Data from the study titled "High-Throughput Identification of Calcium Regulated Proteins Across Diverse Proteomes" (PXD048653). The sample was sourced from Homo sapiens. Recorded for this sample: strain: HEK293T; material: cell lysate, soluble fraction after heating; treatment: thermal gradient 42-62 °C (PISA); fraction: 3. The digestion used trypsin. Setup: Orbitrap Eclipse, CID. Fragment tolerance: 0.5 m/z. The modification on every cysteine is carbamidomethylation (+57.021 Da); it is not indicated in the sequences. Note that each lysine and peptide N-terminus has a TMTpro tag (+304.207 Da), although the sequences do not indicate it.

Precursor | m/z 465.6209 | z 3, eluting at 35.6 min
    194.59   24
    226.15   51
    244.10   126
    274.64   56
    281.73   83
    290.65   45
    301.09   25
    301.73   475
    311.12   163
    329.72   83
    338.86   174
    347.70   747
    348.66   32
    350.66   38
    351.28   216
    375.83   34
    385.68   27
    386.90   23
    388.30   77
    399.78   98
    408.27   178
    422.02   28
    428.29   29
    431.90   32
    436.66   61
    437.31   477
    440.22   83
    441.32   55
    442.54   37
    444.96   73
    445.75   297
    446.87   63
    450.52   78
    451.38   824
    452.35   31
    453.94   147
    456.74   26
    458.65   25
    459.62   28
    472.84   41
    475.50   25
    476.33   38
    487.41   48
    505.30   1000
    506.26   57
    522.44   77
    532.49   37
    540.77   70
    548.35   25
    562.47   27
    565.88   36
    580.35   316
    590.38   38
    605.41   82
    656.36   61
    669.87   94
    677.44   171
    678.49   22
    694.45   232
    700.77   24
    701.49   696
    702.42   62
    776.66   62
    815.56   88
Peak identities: 451.38 (y1), 580.35 (y2), 694.45 (y3), 347.70 (y3 2+), 445.75 (y5 2+), 505.30 (b2), 301.73 (b3 2+), 701.49 (b4), 351.28 (b4 2+), 815.56 (b5), 408.27 (b5 2+), 472.84 (b6 2+), 677.44 (y3-NH3), 452.35 (y1 13C), 506.26 (b2 13C), 678.49 (y3-NH3 13C), 702.42 (b4 13C)
ID: SIPVNEK (probable, 95%)
Mods: only the fixed ones; Matched intensity: 63%; Backbone bonds with an ion: 5 of 6; Organism: Homo sapiens